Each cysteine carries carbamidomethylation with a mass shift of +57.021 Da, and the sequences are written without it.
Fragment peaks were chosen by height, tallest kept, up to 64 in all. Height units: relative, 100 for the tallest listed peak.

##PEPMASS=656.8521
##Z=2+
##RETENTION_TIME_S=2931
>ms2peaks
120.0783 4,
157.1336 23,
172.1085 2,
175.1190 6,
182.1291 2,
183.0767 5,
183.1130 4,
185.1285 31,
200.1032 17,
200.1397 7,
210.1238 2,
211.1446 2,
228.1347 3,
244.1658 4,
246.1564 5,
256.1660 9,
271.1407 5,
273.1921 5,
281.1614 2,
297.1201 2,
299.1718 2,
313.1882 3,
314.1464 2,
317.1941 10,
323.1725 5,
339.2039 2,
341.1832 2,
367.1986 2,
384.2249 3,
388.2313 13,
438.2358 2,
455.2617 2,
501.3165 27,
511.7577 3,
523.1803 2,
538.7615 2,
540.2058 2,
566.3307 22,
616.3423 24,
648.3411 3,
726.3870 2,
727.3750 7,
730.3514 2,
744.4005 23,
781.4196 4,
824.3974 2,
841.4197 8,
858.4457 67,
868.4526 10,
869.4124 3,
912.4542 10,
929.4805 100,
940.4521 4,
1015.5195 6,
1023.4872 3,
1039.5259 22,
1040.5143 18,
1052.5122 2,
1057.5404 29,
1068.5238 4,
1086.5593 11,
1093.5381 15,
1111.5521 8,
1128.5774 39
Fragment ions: y1 +R = 175.1190, y2 +A = 246.1564, y3 +A = 317.1941, y4 +A = 388.2313, y5 +L = 501.3165, y6 +D = 616.3423, y7 +Q = 744.4005, y8 +N = 858.4457, y9 +A = 929.4805, y10 +Q = 1057.5404, y11 +A = 1128.5774, b2 +AL = 185.1285, b3 +A = 256.1660, b4 +Q = 384.2249, b5 +A = 455.2617, y7-18 = 726.3870, y7-17 = 727.3750, y8-17 = 841.4197, y9-17 = 912.4542, y10-18 = 1039.5259, y10-17 = 1040.5143, y11-17 = 1111.5521, b4-17 = 367.1986, b5-17 = 438.2358, a2 = 157.1336, precursor-17^2 = 648.3411, internal AQ-28 = 172.1085, internal AQ = 200.1032, internal AQA = 271.1407, internal LAQ = 313.1882, internal QAN = 314.1464
Proposed sequence: ALAQANQDLAAAR - very high
Molecular formula: C54H93N19O19
Matched intensity: 78%
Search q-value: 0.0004
Source protein: Dynein heavy chain coiled coil stalk domain-containing protein (g.22161, A0A1B6F861)
Protein positions: 194-206
Precursor neutral mass: 1311.690 Da

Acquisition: Sample conditions: organism: Lepyronia quadrangularis; material: spermatostyles (pooled from several males); extract: SDS-PAGE gel slice, in-gel tryptic digest; fraction: gel slice 1. Digestion was done with trypsin. Run on Orbitrap Fusion Lumos.